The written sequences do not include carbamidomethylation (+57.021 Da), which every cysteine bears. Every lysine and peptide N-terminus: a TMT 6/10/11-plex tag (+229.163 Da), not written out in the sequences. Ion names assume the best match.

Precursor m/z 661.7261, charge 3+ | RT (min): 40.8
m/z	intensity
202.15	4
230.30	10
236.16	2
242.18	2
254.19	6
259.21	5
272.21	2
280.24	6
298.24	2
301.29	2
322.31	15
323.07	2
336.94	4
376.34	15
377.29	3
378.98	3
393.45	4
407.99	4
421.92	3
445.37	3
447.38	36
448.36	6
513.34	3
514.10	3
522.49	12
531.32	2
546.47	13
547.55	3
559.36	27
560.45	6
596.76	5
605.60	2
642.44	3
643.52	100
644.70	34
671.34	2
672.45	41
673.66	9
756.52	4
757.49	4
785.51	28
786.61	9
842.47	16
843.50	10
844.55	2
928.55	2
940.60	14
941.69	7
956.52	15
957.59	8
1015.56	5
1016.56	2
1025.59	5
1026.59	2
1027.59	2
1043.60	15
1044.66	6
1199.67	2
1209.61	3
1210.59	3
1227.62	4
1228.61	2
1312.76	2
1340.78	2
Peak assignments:
301.29  b1
322.31  y4^2
376.34  y1
377.29  y1 M+1
378.98  y5^2
445.37  b3
447.38  y2
448.36  y2 M+1
513.34  b9-18^2
522.49  b9^2
531.32  a4
546.47  y3
547.55  y3 M+1
559.36  b4
560.45  b4 M+1
643.52  y4
644.70  y4 M+1
672.45  b5
756.52  y5
757.49  a6
785.51  b6
786.61  b6 M+1
842.47  b7
843.50  b7 M+1
940.60  y7
941.69  y7 M+1
956.52  b8
957.59  b8 M+1
1025.59  b9-18
1043.60  b9
1044.66  b9 M+1
1209.61  b11-18
1210.59  b11-18 M+1
1227.62  b11
1228.61  b11 M+1
1340.78  b12
Best candidate: AGSNILGNSPSLPVAK
Assignment confidence: 99%
PTMs: only the fixed ones
Error: -0.1 ppm
Share of listed intensity explained: 83%
Measured neutral mass: 1982.156 Da
Order taken from the database: G2-S3, P10-S11

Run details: The sample analysed here came from Mus musculus. The protease used was trypsin. Measured on Orbitrap Eclipse. Fragments were measured at unit resolution, so match them within 0.5 m/z.